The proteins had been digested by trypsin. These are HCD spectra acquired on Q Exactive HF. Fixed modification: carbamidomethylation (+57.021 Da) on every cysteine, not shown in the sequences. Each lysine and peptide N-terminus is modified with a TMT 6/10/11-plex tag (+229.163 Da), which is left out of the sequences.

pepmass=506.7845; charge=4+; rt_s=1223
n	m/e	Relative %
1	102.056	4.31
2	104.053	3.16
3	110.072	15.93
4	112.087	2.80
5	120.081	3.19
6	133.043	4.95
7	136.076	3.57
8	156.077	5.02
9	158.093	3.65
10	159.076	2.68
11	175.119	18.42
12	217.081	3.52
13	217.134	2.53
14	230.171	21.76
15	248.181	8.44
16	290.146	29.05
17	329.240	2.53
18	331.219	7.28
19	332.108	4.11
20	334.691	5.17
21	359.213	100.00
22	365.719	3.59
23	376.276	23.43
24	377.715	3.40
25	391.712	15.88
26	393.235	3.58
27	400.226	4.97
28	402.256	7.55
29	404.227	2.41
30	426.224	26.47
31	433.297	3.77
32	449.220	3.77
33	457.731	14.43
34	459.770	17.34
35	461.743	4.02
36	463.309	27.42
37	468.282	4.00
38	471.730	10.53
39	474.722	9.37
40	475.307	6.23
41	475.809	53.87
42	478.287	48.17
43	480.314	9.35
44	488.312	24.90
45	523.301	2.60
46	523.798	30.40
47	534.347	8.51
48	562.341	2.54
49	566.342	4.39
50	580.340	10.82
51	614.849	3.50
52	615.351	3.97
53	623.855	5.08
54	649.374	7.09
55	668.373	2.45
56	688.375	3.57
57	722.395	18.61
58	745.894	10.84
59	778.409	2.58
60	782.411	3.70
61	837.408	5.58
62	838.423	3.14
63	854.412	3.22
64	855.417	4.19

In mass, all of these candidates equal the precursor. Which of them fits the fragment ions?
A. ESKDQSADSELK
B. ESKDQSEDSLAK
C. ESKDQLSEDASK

The peptide is ESKDQLSEDASK (C). b and y ions matched to peaks: 5 for A, 5 for B and 13 for C.

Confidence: 99%
Marked peaks: 102.056 [immonium E] | 230.171 [whole tag] | 331.219 [a1] | 332.108 [int(SED)] | 359.213 [b1] | 376.276 [y1] | 402.256 [b3^2] | 459.770 [b4^2] | 463.309 [y2] | 523.798 [b5^2] | 534.347 [y3] | 580.340 [b6^2] | 614.849 [b7-H2O^2] | 615.351 [b7-NH3^2] | 623.855 [b7^2] | 649.374 [y4] | 688.375 [b8^2] | 745.894 [b9^2] | 778.409 [y5]